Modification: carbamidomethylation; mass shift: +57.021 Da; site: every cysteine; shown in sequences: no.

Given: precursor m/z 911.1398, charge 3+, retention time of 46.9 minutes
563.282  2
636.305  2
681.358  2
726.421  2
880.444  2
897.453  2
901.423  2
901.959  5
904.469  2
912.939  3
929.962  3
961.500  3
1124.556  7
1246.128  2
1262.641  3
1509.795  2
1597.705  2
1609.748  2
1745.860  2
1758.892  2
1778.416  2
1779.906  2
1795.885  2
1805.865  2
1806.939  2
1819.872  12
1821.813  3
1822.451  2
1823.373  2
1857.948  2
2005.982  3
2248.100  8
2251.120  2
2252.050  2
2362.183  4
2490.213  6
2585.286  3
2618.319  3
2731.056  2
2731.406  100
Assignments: 904.469 (y8), 961.500 (y9), 1124.556 (y10), 929.962 (y16^2), 2005.982 (y17), 2248.100 (y19), 2490.213 (y21), 2618.319 (y22), 726.421 (b6), 1262.641 (b10), 681.358 (b11^2), 2585.286 (b22), 2731.406 (prec), 636.305 (int(PYEVF))
Top candidate: IKELNQFPYEVFVYGKDQSGLEK
Confidence: firm, 99%
Alternatives: none found
Formula: C127H191N29O38
Cleavages seen: 11 of 22
Taxon: Chryseobacterium nematophagum
Measured neutral mass: 2730.398 Da
Stretches of unproven order: E3-L4, N5-Q6, P8-E10, F12-V13, K16-E22

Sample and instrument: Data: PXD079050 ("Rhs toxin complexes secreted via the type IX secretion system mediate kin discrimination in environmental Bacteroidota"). Derived from Chryseobacterium nematophagum. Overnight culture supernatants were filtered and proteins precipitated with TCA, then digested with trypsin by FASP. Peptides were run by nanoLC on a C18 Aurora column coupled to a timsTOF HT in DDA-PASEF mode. Sample details: material: culture supernatant (secreted proteins); time: overnight culture; extract: TCA precipitation. The proteins had been digested by trypsin. Instrument of acquisition: timsTOF HT.